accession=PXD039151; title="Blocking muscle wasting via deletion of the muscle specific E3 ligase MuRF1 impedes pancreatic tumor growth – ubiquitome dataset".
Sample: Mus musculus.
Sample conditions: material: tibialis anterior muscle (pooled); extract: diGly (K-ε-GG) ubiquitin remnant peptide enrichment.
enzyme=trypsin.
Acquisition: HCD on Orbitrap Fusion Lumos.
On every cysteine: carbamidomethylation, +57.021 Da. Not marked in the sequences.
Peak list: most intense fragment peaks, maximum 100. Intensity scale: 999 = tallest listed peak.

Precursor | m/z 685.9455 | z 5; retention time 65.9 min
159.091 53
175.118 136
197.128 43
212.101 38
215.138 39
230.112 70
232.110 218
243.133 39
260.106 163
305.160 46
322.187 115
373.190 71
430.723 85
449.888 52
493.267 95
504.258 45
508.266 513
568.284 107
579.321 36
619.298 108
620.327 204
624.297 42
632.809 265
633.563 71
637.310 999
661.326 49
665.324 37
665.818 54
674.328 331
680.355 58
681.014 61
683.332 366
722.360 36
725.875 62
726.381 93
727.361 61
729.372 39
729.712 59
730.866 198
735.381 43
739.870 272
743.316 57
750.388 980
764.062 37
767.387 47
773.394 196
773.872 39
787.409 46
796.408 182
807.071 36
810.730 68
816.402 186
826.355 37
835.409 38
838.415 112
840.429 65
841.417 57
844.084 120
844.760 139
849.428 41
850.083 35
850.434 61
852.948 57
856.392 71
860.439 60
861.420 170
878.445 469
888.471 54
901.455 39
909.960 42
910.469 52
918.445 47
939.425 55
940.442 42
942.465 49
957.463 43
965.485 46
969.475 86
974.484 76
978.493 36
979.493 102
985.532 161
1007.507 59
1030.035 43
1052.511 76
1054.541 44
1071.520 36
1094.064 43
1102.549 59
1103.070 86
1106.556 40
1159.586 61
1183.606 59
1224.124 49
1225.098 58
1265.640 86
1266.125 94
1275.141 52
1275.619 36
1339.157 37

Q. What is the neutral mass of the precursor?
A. 3424.691 Da, calculated as (m/z − 1.00728) × 5.

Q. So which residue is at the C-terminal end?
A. It is arginine (R).

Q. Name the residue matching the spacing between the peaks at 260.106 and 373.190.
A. A residue mass of 113.084, that of leucine or isoleucine (L/I), matches the observed gap of 113.084.

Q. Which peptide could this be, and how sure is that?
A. CVIKHPNGTQETILLNHTFNETQIEWFR
Estimated confidence: 99%
Runners-up: nothing close

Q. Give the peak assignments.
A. 175.12: y1 | 322.19: y2 | 508.27: y3 | 637.31: y4 | 750.39: y5 | 878.45: y6 | 979.49: y7 | 861.42: y13^2 | 974.48: y15^2 | 807.07: y19^3 | 260.11: b2 | 373.19: b3 | 849.43: b7 | 1007.51: b9 | 504.26: b9^2 | 568.28: b10^2 | 632.81: b11^2 | 683.33: b12^2 | 739.87: b13^2 | 796.41: b14^2 | 852.95: b15^2 | 978.49: b17^2 | 1102.55: b19^2 | 735.38: b19^3 | 1159.59: b20^2 | 773.39: b20^3 | 1224.12: b21^2 | 816.40: b21^3 | 850.08: b22^3 | 305.16: y2-17 | 619.30: y4-18 | 860.44: y6-18 | 430.72: y6-18^2 | 965.49: y15-18^2 | 620.33: b5-18 | 624.30: b11-17^2 | 674.33: b12-18^2 | 730.87: b13-18^2 | 787.41: b14-18^2 | 901.46: b16-17^2 | 1094.06: b19-17^2 | 1265.64: b22-18^2 | 1266.13: b22-17^2 | 232.11: a2 | 197.13: TI-18 internal | 212.10: PN internal | 215.14: TI internal | 230.11: TQ internal | 243.13: IE internal | 159.09: immonium W

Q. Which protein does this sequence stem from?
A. Aconitate hydratase, mitochondrial (Aco2, Q99KI0), residues 740 to 767.

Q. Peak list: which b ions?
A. b2, b3, b7, b9, b10, b11, b12, b13, b14, b15, b17, b19, b20, b21 and b22.

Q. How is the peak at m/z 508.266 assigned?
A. m/z 508.266: y3, the last 3 residues (WFR), charge 1+.

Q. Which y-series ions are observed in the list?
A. y1, y2, y3, y4, y5, y6, y7, y13, y15 and y19.